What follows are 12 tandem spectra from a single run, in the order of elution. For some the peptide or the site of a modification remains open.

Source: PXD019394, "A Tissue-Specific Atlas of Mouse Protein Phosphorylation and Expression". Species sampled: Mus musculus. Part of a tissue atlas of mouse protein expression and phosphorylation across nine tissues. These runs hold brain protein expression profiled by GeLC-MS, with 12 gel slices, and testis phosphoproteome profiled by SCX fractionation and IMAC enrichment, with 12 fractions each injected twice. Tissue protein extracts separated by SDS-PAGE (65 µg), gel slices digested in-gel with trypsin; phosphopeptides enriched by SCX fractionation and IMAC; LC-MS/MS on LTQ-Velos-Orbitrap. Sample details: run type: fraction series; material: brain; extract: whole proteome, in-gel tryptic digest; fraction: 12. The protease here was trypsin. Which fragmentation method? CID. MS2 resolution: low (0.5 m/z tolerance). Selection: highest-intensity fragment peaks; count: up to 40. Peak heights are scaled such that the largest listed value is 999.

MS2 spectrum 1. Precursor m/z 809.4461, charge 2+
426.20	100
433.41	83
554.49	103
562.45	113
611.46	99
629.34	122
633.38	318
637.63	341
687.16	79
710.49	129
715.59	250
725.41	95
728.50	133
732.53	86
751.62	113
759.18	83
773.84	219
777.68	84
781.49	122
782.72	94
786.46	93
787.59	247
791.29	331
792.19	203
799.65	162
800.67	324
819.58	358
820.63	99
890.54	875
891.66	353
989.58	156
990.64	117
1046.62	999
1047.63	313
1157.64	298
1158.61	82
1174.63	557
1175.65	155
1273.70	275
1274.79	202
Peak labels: y_3 +K(+57.02)TK at 433.41; y_4 +E at 562.45; y_5 +A at 633.38; y_6 +V at 732.53; y_7 +S at 819.58; y_8 +A at 890.54; y_9 +V at 989.58; y_10 +G at 1046.62; y_11 +Q at 1174.63; y_12 +V at 1273.70; y_12²⁺ at 637.63; y_13²⁺ +V at 687.16; y_14²⁺ +G at 715.59; y_15²⁺ +S at 759.18; b_7 at 629.34; b_8 +V at 728.50; b_5-H2O at 426.20; b_7-H2O at 611.46; b_8-H2O at 710.49; b_9-H2O at 781.49; y_11-NH3 or a_13 at 1157.64; precursor-H2O²⁺ at 800.67; y_7 isotope at 820.63; y_8 isotope at 891.66; y_9 isotope at 990.64; y_10 isotope at 1047.63; y_11 isotope at 1175.65; y_12 isotope at 1274.79
Best hit: TSGVVQGVASVAEK(+57.02)TK (about even, 45%); or TSGVVQGVASVAE(+57.02)KTK (less likely, 25%)
Localization is not certain.

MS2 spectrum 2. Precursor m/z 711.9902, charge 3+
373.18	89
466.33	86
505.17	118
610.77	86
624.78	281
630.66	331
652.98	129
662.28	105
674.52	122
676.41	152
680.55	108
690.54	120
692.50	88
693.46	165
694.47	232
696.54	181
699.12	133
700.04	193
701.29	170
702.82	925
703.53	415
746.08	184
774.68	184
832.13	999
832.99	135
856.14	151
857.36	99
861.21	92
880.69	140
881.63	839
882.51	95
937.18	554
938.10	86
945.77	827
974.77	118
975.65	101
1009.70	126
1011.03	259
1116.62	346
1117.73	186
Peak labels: y_11²⁺ at 652.98; y_13²⁺ +GW at 774.68; y_14²⁺ +N(+0.98) at 832.13; y_15²⁺ +V at 881.63; y_16²⁺ +Q at 945.77; y_16³⁺ at 630.66; y_17²⁺ +M at 1011.03; y_17³⁺ at 674.52; b_3 +IMQ at 373.18; y_12²⁺ or b_13-H2O²⁺ at 746.08
Best hit: IMQVN(+0.98)GWDMTMVTHDQAR (about even, 60%); or IMQVNGWDMTMVTHDQ(+0.98)AR (less likely, 25%)
Localization is not certain.
Source protein: Tax1-binding protein 3 (Tax1bp3, Q9DBG9)

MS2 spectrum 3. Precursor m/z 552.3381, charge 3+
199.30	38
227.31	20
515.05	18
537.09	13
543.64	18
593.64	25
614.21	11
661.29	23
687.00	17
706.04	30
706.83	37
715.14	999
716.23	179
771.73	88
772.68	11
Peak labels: y_11²⁺ at 593.64; y_14²⁺ +GN(+0.98)A at 715.14; y_15²⁺ +L at 771.73; b_2 +LL at 227.31; y_14-H2O²⁺ at 706.04; a_2 at 199.30
Best hit: LLGN(+0.98)AIVIVLGHHLGK (about even, 60%)

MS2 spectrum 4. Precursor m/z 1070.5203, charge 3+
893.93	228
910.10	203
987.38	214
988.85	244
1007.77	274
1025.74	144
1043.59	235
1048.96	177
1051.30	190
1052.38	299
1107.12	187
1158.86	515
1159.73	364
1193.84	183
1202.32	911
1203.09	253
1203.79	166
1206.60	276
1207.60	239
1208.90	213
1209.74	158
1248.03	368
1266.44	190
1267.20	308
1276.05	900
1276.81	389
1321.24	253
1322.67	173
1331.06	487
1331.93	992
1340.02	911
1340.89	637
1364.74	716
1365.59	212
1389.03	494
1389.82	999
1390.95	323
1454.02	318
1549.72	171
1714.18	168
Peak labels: y_17²⁺ at 987.38; y_20²⁺ +SQE at 1158.86; y_21²⁺ +S at 1202.32; y_22²⁺ +F at 1276.05; y_24²⁺ +VQ at 1389.82; b_25²⁺ at 1454.02; y_23³⁺ or b_23³⁺ at 893.93; b_26³⁺ or y_25³⁺ at 988.85; b_23²⁺ or y_23²⁺ at 1340.02
Best hit: GMGWVQFSSQEELQN(+0.98)ALQQEHHIIDGVK (less likely, 30%); or GMGWVQFSSQEELQNALQQ(+0.98)EHHIIDGVK (less likely, 15%); or GMGWVQFSSQEELQNALQQEHHIIDGVK via the M+1 peak (less likely, 15%); or GMGWVQFSSQEELQNALQ(+0.98)QEHHIIDGVK (less likely, 10%)

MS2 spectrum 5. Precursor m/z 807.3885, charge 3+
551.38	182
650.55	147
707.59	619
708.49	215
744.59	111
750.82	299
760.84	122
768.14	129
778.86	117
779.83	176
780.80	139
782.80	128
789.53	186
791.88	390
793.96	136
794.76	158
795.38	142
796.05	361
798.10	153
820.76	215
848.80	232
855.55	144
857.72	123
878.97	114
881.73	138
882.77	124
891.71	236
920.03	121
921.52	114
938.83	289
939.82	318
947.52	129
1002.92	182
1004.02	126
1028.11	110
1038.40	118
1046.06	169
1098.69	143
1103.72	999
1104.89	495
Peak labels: y_5 at 551.38; y_6 +V at 650.55; y_7 +G at 707.59; y_8 +L at 820.76; y_9 +A at 891.71; y_13²⁺ at 750.82; y_15²⁺ +FD at 881.73; y_16²⁺ +N at 938.83; y_17²⁺ +Q at 1002.92; y_19²⁺ +DS at 1103.72; b_8 at 921.52; b_14²⁺ at 857.72; b_7-NH3 at 789.53; y_7 isotope at 708.49
Best hit: LTDSQNFDE(+57.02)YMKALGVGFATR (less likely, 35%); or LTDSQNFDEYMK(+57.02)ALGVGFATR (less likely, 20%); or LTDSQNFD(+57.02)EYMKALGVGFATR (less likely, 10%); or LTDSQNFDEYM(+57.02)KALGVGFATR (less likely, 5%)
Localization is not certain.

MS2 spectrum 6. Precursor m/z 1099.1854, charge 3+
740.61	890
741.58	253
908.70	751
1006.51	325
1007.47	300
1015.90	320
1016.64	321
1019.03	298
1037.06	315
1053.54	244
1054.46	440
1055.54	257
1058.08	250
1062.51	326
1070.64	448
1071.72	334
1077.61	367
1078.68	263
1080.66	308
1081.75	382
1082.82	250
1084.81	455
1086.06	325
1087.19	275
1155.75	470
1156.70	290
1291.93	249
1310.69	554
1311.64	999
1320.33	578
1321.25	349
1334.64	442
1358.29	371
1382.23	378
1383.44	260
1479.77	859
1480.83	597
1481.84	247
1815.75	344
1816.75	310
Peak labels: y_10 at 1054.46; y_11 +T at 1155.75; y_14 +PQV at 1479.77; y_14²⁺ at 740.61; y_25²⁺ at 1320.33; b_11 at 1311.64; b_16 at 1815.75; b_16²⁺ at 908.70; b_19²⁺ +PQV at 1070.64; y_10 isotope at 1055.54; y_11 isotope at 1156.70; y_14 isotope at 1480.83; b_16 isotope at 1816.75
Best hit: LEHEFPGC(+57.02)LDIC(+57.02)GEGTPQVTGFFEVTVAGK via the M+1 peak (about even, 60%)

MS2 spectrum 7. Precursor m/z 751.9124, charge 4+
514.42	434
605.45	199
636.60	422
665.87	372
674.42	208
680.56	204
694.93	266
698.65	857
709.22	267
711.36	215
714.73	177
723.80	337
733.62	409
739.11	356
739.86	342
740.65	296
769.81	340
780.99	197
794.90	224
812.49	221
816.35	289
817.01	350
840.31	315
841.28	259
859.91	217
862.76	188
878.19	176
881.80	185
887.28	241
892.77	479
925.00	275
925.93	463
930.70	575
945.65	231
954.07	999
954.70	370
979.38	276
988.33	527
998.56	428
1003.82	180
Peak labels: nothing assigned
Best hit: unidentified

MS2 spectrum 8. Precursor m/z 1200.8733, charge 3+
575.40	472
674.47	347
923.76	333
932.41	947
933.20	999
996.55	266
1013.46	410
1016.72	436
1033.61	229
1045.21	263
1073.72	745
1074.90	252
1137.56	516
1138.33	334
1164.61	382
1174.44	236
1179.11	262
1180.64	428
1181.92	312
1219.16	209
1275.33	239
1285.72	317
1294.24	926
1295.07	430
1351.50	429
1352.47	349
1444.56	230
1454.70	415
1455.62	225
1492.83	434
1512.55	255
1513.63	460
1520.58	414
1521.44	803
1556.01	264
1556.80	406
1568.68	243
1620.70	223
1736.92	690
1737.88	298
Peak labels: y_5 at 575.40; y_6 +V at 674.47; y_9 +DML at 1033.61; y_10 +M at 1164.61; y_18²⁺ at 1016.72; y_19²⁺ +G at 1045.21; y_20²⁺ +G at 1073.72; y_21²⁺ +Q at 1137.56; y_24²⁺ +PES at 1294.24; y_25²⁺ +N at 1351.50; y_29²⁺ at 1520.58; y_30²⁺ +A at 1556.01; b_10 at 1013.46; b_14 at 1454.70; b_16 +GG at 1568.68; b_18 +PA at 1736.92; b_29²⁺ at 1513.63; b_10-NH3 at 996.55; b_25-H2O²⁺ at 1275.33; b_14 isotope at 1455.62; b_18 isotope at 1737.88
Best hit: C(+57.02)SLQAGPGQNPESQGGPAPEMDNLMDMLVNTQGR via the M+1 peak (about even, 50%); or C(+57.02)SLQAGPGQN(+0.98)PESQGGPAPEMDNLMDMLVNTQGR (less likely, 15%); or C(+57.02)SLQAGPGQNPESQ(+0.98)GGPAPEMDNLMDMLVNTQGR (less likely, 10%); or C(+57.02)SLQAGPGQNPESQGGPAPEMDN(+0.98)LMDMLVNTQGR (less likely, 5%)

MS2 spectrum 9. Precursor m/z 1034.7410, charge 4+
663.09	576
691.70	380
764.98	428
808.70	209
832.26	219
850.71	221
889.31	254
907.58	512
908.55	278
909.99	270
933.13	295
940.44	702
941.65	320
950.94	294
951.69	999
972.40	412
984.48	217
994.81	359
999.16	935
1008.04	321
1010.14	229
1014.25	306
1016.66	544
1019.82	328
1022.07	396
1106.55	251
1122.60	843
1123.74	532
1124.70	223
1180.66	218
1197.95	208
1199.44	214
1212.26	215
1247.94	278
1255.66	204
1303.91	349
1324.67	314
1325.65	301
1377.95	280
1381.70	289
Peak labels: y_8 at 940.44; y_12 at 1324.67; y_12²⁺ at 663.09; y_13 +G at 1381.70; y_14²⁺ +F at 764.98; y_20²⁺ at 1106.55; b_9 at 907.58; b_12 +SGA at 1122.60; b_23²⁺ at 1197.95; b_24²⁺ +V at 1247.94; b_26²⁺ +IF at 1377.95; b_9 isotope at 908.55; b_12 isotope at 1123.74; y_12 isotope at 1325.65
Best hit: LQEDPPAGVSGAPSENNIM(+15.99)VWN(+0.98)AVIFGPEGTPFEDGTFK via the M+1 peak (less likely, 35%); or LQEDPPAGVSGAPSEN(+0.98)NIM(+15.99)VWNAVIFGPEGTPFEDGTFK via the M+1 peak (less likely, 10%); or LQEDPPAGVSGAPSENN(+0.98)IM(+15.99)VWNAVIFGPEGTPFEDGTFK via the M+1 peak (less likely, 10%); or LQEDPPAGVSGAPSENNIM(+15.99)VWNAVIFGPEGTPFEDGTFK via the M+2 peak (less likely, 5%)
The 1 Da shift has two readings: isotope or deamidation.

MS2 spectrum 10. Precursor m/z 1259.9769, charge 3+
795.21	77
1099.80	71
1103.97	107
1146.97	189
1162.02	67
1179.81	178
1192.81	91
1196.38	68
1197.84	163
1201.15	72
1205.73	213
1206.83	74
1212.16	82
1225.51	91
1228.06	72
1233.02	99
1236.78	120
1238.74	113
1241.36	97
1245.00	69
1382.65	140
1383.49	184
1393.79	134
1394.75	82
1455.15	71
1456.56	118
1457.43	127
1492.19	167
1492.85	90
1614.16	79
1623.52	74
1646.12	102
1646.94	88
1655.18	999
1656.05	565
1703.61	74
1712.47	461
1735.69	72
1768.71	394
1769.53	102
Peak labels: y_10 at 1205.73; y_12 +ST at 1393.79; y_13 +V at 1492.85; y_20²⁺ at 1146.97; y_25²⁺ at 1456.56; y_26²⁺ +A at 1492.19; y_29²⁺ +PTQ at 1655.18; y_29³⁺ at 1103.97; y_30²⁺ +N at 1712.47; y_31²⁺ +L at 1768.71; y_31³⁺ at 1179.81; b_22²⁺ at 1236.78; b_29²⁺ at 1623.52; y_30-H2O²⁺ at 1703.61; y_24²⁺ or b_25-H2O²⁺ at 1383.49; y_10 isotope at 1206.83; y_12 isotope at 1394.75
Best hit: LQLNPTQAFFLLVN(+0.98)QHSM(+15.99)VSVSTPIADIYEQEK (about even, 60%); or LQLNPTQAFFLLVNQ(+0.98)HSM(+15.99)VSVSTPIADIYEQEK (less likely, 20%); or LQLN(+0.98)PTQAFFLLVNQHSM(+15.99)VSVSTPIADIYEQEK (less likely, 5%)
Localization is not certain.
Source protein: Microtubule-associated protein 1 light chain 3 alpha (Map1lc3a, Q91VR7)

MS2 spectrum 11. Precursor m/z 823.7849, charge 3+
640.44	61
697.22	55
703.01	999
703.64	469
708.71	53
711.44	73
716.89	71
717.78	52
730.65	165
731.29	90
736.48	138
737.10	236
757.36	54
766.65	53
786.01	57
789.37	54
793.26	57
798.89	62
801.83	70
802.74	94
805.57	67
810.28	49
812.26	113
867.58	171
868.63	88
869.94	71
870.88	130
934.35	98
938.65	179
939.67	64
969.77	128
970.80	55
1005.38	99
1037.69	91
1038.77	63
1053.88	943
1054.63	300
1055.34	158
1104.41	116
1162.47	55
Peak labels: y_6 at 640.44; y_7 +A at 711.44; y_9 +GV at 867.58; y_10 +A at 938.65; y_11 +V at 1037.69; y_18²⁺ at 934.35; y_19²⁺ +A at 969.77; y_20²⁺ +A at 1005.38; y_21²⁺ +P at 1053.88; y_21³⁺ at 703.01; y_22²⁺ +T at 1104.41; y_22³⁺ at 736.48; b_7 at 731.29; b_14²⁺ at 766.65; y_9 isotope at 868.63; y_10 isotope at 939.67; y_11 isotope at 1038.77
Best hit: DFTPAAQAAFQK(+57.02)VVAGVATALAHK (more likely than not, 70%)

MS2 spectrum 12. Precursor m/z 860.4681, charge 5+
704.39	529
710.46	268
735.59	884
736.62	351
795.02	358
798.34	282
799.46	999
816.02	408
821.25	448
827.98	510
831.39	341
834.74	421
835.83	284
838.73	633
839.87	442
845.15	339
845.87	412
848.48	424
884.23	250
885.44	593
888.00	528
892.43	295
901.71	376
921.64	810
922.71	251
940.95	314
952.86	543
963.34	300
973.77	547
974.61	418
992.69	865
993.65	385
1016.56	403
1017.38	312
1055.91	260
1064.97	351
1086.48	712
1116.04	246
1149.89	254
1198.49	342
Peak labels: y_7 at 735.59; y_8 +V at 834.74; y_9 +S at 921.64; y_10 +A at 992.69; y_17²⁺ at 884.23; y_21²⁺ at 1086.48; y_24³⁺ +DFT at 845.87; b_22²⁺ at 1198.49; b_19-H2O²⁺ at 1055.91; y_7 isotope at 736.62; y_8 isotope at 835.83; y_9 isotope at 922.71; y_10 isotope at 993.65
Best hit: LLSHC(+71.04)LLVTLASHHPADFTPAVHASLDKFLASVSTVLTSK (less likely, 15%); or LLSHC(+71.04)LLVTLASHHPADFTPAVHASLDKFIASVSTVLTSK (less likely, 15%)
The sequence fits with Ile and with Leu.